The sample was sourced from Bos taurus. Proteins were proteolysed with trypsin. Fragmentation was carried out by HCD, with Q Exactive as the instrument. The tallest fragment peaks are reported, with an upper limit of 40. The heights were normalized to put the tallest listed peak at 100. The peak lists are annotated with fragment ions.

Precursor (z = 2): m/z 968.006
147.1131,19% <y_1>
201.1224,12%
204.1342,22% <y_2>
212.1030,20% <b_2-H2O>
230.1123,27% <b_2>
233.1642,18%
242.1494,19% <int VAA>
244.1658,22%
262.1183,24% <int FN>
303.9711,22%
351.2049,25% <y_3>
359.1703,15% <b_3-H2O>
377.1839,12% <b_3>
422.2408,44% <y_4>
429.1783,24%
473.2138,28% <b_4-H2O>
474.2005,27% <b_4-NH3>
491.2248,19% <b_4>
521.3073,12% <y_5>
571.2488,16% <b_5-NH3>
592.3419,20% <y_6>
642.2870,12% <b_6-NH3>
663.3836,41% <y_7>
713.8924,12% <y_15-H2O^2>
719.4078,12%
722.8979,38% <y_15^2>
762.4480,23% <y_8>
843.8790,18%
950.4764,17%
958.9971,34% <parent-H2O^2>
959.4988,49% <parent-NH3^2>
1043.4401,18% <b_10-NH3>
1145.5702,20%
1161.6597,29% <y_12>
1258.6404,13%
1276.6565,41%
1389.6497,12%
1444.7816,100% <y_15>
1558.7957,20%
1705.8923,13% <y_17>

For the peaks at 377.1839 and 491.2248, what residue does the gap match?
Gap: 114.0409 | Match: asparagine (N) | Residue mass: 114.0429

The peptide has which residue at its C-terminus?
Lysine (K)

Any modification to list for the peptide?
None.

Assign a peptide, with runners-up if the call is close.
{"QTFNPADTNALVAAVAFGK": "very strong"}

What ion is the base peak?
That's y_15 at m/z 1444.7816, in other words the last 15 residues (PADTNALVAAVAFGK), charge 1+.

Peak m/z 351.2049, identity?
m/z 351.2049 = y_3; the last 3 residues (FGK), charge 1+.

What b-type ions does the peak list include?
b2, b3 and b4.